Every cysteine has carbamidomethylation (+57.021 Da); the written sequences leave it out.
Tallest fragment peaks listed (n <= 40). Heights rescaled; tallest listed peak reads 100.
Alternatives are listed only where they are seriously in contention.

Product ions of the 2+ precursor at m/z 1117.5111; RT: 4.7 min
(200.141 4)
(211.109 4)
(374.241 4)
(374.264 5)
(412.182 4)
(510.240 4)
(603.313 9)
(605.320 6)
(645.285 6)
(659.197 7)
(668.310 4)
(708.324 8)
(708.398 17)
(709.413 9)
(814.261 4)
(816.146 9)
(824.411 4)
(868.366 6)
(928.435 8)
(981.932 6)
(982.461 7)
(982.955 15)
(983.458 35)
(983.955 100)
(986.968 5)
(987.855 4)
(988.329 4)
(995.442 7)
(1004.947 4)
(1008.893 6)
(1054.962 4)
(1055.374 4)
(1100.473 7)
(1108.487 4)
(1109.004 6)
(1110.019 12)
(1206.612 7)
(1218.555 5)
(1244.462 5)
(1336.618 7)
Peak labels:
- 374.241: y3
- 1218.555: y11
- 645.285: b6
- 995.442: y19-NH3(2+)
- 211.109: b2-NH3
- 200.141: a2
- 1108.487: precursor-H2O(2+)
- 1109.004: precursor-NH3(2+)
First choice: QVSTDNSAVNNEENAADTLNK
Confidence: toss-up, 60%
Alternatives: something unlisted - toss-up, 40%

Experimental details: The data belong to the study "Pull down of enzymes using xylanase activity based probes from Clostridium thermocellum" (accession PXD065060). The origin of the sample is Acetivibrio thermocellus DSM 2360. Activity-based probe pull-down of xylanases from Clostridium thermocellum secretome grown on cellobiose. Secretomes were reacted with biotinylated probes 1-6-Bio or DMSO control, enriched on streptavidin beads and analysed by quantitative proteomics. Conditions of this sample: strain: DSM 2360; material: secretome; medium: MTC medium with cellobiose. Digest: trypsin. Instrument: timsTOF HT.